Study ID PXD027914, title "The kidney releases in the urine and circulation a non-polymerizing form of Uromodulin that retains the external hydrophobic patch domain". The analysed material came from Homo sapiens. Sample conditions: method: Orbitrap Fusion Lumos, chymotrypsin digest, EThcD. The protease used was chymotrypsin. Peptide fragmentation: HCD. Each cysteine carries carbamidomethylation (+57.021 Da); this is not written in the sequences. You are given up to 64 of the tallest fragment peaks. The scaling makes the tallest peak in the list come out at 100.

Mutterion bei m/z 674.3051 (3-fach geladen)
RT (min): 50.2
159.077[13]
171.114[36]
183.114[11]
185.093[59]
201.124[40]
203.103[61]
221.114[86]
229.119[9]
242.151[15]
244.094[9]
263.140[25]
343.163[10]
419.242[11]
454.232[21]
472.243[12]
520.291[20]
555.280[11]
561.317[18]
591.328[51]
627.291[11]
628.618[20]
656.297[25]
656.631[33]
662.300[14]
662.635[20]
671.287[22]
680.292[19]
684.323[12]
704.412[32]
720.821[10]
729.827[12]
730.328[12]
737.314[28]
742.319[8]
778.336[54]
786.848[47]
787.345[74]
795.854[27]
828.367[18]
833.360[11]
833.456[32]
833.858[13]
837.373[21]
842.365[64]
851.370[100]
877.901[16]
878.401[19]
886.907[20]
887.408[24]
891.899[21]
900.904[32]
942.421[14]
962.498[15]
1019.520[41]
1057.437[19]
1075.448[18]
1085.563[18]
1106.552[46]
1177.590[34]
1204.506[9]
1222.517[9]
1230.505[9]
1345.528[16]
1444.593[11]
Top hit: EVKDTEEEDFHVDQVTT
Confidence: 99%
Molecular formula: C85H129N21O36 | Precursor error: +1.3 ppm | Bonds covered: 9 of 16 | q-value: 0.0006 | Protein match: Alpha-1-antitrypsin (SERPINA1, P01009) | Species: Homo sapiens | Measured neutral mass: 2019.893 Da
Peak labels:
159.077[13] <?>
171.114[36] <?>
183.114[11] <?>
185.093[59] <?>
201.124[40] <a2>
203.103[61] <y2-H2O>
221.114[86] <y2>
229.119[9] <b2>
242.151[15] <?>
244.094[9] <internal DQ>
263.140[25] <?>
343.163[10] <internal VDQ>
419.242[11] <?>
454.232[21] <b4-H2O>
472.243[12] <b4>
520.291[20] <?>
555.280[11] <b5-H2O>
561.317[18] <?>
591.328[51] <?>
627.291[11] <?>
628.618[20] <?>
656.297[25] <?>
656.631[33] <?>
662.300[14] <?>
662.635[20] <?>
671.287[22] <b11-H2O^2>
680.292[19] <b11^2>
684.323[12] <b6-H2O>
704.412[32] <?>
720.821[10] <b12-H2O^2>
729.827[12] <b12^2>
730.328[12] <b12^2 13C>
737.314[28] <?>
742.319[8] <?>
778.336[54] <b13-H2O^2>
786.848[47] <?>
787.345[74] <b13^2>
795.854[27] <?>
828.367[18] <?>
833.360[11] <?>
833.456[32] <?>
833.858[13] <?>
837.373[21] <?>
842.365[64] <b14-H2O^2>
851.370[100] <b14^2>
877.901[16] <?>
878.401[19] <?>
886.907[20] <?>
887.408[24] <?>
891.899[21] <b15-H2O^2>
900.904[32] <b15^2>
942.421[14] <?>
962.498[15] <?>
1019.520[41] <?>
1057.437[19] <b9-H2O>
1075.448[18] <b9>
1085.563[18] <?>
1106.552[46] <?>
1177.590[34] <?>
1204.506[9] <b10-H2O>
1222.517[9] <b10>
1230.505[9] <?>
1345.528[16] <?>
1444.593[11] <?>